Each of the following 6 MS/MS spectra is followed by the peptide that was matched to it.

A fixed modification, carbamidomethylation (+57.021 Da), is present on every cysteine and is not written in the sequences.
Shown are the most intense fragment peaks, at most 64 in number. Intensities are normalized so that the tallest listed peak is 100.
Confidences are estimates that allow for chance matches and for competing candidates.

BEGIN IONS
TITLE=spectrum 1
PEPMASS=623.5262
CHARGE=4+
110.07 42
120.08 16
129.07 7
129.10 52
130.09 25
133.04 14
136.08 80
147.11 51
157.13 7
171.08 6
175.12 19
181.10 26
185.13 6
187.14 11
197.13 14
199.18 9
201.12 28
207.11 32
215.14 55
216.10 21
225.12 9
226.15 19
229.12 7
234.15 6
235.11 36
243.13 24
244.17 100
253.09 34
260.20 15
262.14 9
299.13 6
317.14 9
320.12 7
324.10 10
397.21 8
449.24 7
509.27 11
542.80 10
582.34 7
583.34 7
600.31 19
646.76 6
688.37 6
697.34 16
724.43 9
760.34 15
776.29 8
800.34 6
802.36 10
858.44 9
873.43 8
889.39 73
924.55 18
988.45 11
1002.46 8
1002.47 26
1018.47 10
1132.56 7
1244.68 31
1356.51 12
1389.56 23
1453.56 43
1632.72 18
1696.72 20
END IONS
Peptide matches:
  YAITSQMPPGM[Oxidation]GHSDCFVHDPK - 0.85
Neutral mass: 2490.076 Da
Residues whose order the peaks leave open: Y1-A2, I3-T4, S5-M7, P9-D20
Annotation:
* 110.07 = H immonium
* 120.08 = F immonium
* 129.10 = y1-H2O
* 130.09 = y1-NH3
* 133.04 = C(cam) immonium
* 136.08 = Y immonium
* 147.11 = y1
* 207.11 = a2
* 226.15 = y2-H2O
* 235.11 = b2
* 244.17 = y2
* 299.13 = internal TSQ-H2O
* 317.14 = internal TSQ
* 449.24 = b4
* 800.34 = y14²⁺
* 1632.72 = y15-CH4SO
* 1696.72 = y15

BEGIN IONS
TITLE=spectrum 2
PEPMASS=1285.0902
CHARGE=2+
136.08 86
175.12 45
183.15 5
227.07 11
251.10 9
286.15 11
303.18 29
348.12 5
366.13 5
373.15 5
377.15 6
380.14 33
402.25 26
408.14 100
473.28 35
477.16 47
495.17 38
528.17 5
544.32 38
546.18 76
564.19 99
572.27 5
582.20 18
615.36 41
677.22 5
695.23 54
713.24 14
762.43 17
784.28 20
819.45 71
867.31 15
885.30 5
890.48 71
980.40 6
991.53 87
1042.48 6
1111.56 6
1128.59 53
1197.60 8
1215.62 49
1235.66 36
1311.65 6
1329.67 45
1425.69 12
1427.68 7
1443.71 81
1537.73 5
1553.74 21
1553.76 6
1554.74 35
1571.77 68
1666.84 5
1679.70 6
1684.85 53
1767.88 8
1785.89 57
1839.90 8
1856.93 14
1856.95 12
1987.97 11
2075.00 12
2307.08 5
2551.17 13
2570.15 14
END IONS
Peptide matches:
  [Acetyl]-SDYSSMATLQNNSHTAGFAAAVQR - 0.99
Organism: Spodoptera frugiperda
Neutral mass: 2568.166 Da
Residues whose order the peaks leave open: S1-Y3
Annotation:
* 136.08 = Y immonium
* 175.12 = y1
* 227.07 = b2-H2O
* 251.10 = internal YS
* 286.15 = y2-NH3
* 303.18 = y2
* 348.12 = internal DYS-H2O
* 366.13 = internal DYS
* 377.15 = internal SSMA
* 380.14 = a3
* 402.25 = y3
* 408.14 = b3
* 473.28 = y4
* 477.16 = b4-H2O
* 495.17 = b4
* 544.32 = y5
* 564.19 = b5-H2O
* 582.20 = b5
* 615.36 = y6
* 695.23 = b6-H2O
* 713.24 = b6
* 762.43 = y7
* 784.28 = b7
* 819.45 = y8
* 890.48 = y9
* 980.40 = b9-H2O
* 991.53 = y10
* 1111.56 = y11-NH3
* 1128.59 = y11
* 1197.60 = y12-H2O
* 1215.62 = y12
* 1311.65 = y13-H2O
* 1329.67 = y13
* 1425.69 = y14-H2O
* 1443.71 = y14
* 1553.76 = y15-H2O
* 1554.74 = y15-NH3
* 1571.77 = y15
* 1666.84 = y16-H2O
* 1679.70 = b15
* 1684.85 = y16
* 1767.88 = y17-H2O
* 1785.89 = y17
* 1839.90 = y18-NH3
* 1856.93 = y18
* 1987.97 = y19
* 2075.00 = y20
* 2307.08 = y22-H2O

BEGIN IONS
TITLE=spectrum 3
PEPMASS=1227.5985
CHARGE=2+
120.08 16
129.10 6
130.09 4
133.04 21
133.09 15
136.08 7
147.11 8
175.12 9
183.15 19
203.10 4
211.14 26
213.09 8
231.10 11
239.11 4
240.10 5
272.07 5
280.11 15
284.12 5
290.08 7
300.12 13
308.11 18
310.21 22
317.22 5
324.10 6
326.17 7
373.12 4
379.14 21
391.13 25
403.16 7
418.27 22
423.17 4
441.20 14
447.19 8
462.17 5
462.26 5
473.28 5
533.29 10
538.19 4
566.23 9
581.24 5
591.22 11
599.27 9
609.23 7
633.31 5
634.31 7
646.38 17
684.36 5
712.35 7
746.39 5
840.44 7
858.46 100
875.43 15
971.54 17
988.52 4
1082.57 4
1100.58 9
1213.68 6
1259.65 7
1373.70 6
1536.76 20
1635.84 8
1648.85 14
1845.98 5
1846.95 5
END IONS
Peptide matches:
  TECFAPIVYCIEIPDLDTGIK - 0.99
Neutral mass: 2453.182 Da
Residues whose order the peaks leave open: T1-E2, F4-A5, P6-I7, P14-D15, G19-I20
Annotation:
* 120.08 = F immonium
* 129.10 = y1-H2O
* 130.09 = y1-NH3
* 133.04 = C(cam) immonium
* 136.08 = Y immonium
* 147.11 = y1
* 183.15 = internal PI-CO
* 203.10 = a2
* 211.14 = internal PI
* 213.09 = b2-H2O
* 231.10 = b2
* 272.07 = internal EC-H2O
* 280.11 = internal CF-CO
* 290.08 = internal EC
* 308.11 = internal CF
* 310.21 = internal PIV
* 317.22 = y3
* 324.10 = internal YC
* 326.17 = internal IPD
* 373.12 = b3-H2O
* 379.14 = internal CFA
* 391.13 = b3
* 403.16 = internal CIE
* 418.27 = y4
* 423.17 = internal VYC
* 441.20 = internal PDLD
* 473.28 = internal PIVY
* 533.29 = y5
* 566.23 = internal YCIE
* 591.22 = b5-H2O
* 599.27 = internal PDLDTG
* 609.23 = b5
* 633.31 = internal PIVYC
* 646.38 = y6
* 746.39 = internal PIVYCI
* 840.44 = y8-H2O
* 858.46 = y8
* 971.54 = y9
* 1082.57 = y10-H2O
* 1100.58 = y10
* 1213.68 = y11
* 1373.70 = y12
* 1536.76 = y13
* 1635.84 = y14
* 1845.98 = y16

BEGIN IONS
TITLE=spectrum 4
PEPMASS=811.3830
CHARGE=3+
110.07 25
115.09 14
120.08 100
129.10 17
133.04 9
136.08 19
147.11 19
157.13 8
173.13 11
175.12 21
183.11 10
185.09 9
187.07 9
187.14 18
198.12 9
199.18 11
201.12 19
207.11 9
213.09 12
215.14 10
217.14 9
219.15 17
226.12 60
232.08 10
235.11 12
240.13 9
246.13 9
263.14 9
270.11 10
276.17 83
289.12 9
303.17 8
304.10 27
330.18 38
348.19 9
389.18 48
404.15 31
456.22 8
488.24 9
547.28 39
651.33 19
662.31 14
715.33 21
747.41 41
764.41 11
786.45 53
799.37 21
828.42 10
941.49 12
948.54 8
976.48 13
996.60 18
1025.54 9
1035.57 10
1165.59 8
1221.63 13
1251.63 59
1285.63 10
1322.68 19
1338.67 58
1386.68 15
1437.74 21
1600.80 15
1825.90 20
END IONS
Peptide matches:
  GDMIACLGEVTGESALIHM[Oxidation]QQR - 0.90
Neutral mass: 2431.127 Da
Residues whose order the peaks leave open: G1-M3, I4-V10, G12-A15, H18-Q21
Annotation:
* 110.07 = H immonium
* 133.04 = C(cam) immonium
* 175.12 = y1
* 304.10 = b3
* 651.33 = y5-CH4SO
* 715.33 = y5
* 764.41 = y6-CH4SO
* 828.42 = y6
* 941.49 = y7
* 948.54 = y8-CH4SO
* 1035.57 = y9-CH4SO
* 1221.63 = y11-CH4SO
* 1285.63 = y11
* 1322.68 = y12-CH4SO
* 1386.68 = y12

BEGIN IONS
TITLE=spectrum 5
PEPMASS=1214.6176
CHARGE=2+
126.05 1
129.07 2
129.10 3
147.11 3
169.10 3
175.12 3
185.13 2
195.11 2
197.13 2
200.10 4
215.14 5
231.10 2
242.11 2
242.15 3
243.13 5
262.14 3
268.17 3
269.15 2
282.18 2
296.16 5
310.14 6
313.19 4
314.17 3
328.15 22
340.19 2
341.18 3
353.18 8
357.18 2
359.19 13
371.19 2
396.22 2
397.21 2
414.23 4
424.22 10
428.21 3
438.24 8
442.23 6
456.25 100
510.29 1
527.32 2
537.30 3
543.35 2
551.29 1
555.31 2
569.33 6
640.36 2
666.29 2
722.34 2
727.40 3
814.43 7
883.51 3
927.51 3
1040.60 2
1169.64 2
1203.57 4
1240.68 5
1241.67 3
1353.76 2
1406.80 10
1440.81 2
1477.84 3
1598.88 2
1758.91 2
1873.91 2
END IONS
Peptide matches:
  ELAGALDCGTSLAELLSSALPPDK - 0.99
Neutral mass: 2427.221 Da
Residues whose order the peaks leave open: E1-L2, C8-S11
Annotation:
* 129.07 = internal AG
* 129.10 = y1-H2O
* 147.11 = y1
* 185.13 = internal LA
* 195.11 = internal PP
* 200.10 = internal AGA
* 215.14 = a2
* 242.15 = internal LAG
* 243.13 = b2
* 262.14 = y2
* 282.18 = internal ALP
* 296.16 = b3-H2O
* 310.14 = internal PPD
* 313.19 = internal LAGA
* 314.17 = b3
* 341.18 = y3-H2O
* 353.18 = b4-H2O
* 357.18 = internal GALD
* 359.19 = y3
* 371.19 = b4
* 414.23 = a5
* 424.22 = b5-H2O
* 438.24 = y4-H2O
* 442.23 = b5
* 456.25 = y4
* 527.32 = a6
* 537.30 = b6-H2O
* 555.31 = b6
* 569.33 = y5
* 640.36 = y6
* 727.40 = y7
* 814.43 = y8
* 927.51 = y9
* 1040.60 = y10
* 1169.64 = y11
* 1240.68 = y12
* 1353.76 = y13
* 1758.91 = y17
* 1873.91 = y18

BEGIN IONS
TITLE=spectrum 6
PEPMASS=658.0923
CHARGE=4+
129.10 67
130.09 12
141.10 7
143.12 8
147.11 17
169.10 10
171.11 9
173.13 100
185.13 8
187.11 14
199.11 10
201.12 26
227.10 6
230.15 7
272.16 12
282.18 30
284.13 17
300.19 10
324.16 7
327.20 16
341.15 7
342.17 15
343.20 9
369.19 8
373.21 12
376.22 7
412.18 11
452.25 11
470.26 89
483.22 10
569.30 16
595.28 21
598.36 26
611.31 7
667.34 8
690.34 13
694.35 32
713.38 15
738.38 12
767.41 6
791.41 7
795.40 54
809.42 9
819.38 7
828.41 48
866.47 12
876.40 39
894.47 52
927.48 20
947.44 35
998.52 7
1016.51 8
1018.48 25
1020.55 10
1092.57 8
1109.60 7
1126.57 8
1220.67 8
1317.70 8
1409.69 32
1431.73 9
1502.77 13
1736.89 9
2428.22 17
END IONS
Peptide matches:
  TVPRDPEVPTKPADGAAVDDKPPEK - 0.99
Neutral mass: 2628.340 Da
Residues whose order the peaks leave open: T1-V2, P3-D5, P6-E7, P9-T10, P12-D14, G15-A16, P23-E24
Annotation:
* 129.10 = y1-H2O
* 130.09 = y1-NH3
* 141.10 = internal PA-CO
* 143.12 = internal AV-CO
* 147.11 = y1
* 169.10 = internal PA
* 171.11 = internal AV
* 173.13 = a2
* 187.11 = y3²⁺
* 199.11 = internal PT
* 201.12 = b2
* 227.10 = internal PE
* 230.15 = internal TK
* 284.13 = internal PAD
* 324.16 = internal PPE
* 327.20 = internal PTK
* 341.15 = internal PADG
* 369.19 = internal PRD
* 373.21 = y3
* 412.18 = internal PADGA
* 452.25 = y4-H2O
* 470.26 = y4
* 483.22 = internal PADGAA
* 569.30 = b5
* 595.28 = internal PRDPE
* 598.36 = y5
* 694.35 = internal PRDPEV
* 713.38 = y6
* 767.41 = a7
* 795.40 = b7
* 828.41 = y7
* 866.47 = a8
* 894.47 = b8
* 927.48 = y8
* 998.52 = y9
* 1092.57 = b10
* 1126.57 = y11
* 1220.67 = b11
* 1409.69 = y14

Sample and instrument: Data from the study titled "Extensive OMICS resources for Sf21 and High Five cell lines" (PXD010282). Organisms in this study: Spodoptera frugiperda and Trichoplusia ni. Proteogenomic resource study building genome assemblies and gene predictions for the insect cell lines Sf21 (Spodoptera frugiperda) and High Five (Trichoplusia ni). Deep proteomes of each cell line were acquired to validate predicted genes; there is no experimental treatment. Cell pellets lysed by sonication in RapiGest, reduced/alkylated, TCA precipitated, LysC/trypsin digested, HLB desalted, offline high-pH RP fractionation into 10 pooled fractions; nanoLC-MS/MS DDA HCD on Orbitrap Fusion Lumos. The proteins were cleaved with trypsin. The software merged each recognised isotope cluster into one peak at charge 1.